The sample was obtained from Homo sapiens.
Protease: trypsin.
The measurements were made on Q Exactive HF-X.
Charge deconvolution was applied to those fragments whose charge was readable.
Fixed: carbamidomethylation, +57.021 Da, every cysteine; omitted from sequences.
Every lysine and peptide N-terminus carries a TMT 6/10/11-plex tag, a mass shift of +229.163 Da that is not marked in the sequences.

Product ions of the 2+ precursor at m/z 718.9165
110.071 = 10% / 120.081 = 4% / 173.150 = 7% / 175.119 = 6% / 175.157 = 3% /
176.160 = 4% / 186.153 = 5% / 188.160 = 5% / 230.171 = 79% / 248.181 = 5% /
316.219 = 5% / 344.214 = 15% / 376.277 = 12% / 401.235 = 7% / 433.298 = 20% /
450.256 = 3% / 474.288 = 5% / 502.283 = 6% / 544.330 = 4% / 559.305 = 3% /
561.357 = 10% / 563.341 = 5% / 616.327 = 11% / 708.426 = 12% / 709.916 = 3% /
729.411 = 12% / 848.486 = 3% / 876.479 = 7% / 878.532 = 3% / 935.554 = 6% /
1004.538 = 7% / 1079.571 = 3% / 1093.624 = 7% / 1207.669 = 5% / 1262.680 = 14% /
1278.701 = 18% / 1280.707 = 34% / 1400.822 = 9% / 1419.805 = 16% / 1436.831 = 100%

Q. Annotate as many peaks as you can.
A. y1 376.277; y2 433.298; y3 561.357; y4 708.426; y6 878.532; y7 935.554; y9 1093.624; b1 344.214; b2 401.235; b3 502.283; b4 559.305; b5 616.327; b6 729.411; b7 876.479; b8 1004.538; y3-NH3 544.330; a1 316.219; a3 474.288; a7 848.486; precursor-H2O^2 709.916; precursor 1436.831; imm. F 120.081; intact tag 230.171

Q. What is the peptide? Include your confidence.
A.
1. NGTGGLFQGK (99%)

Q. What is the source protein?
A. Targeting protein for Xklp2 (TPX2, Q9ULW0), residues 49 to 58.

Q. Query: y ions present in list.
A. y1, y2, y3, y4, y6, y7 and y9.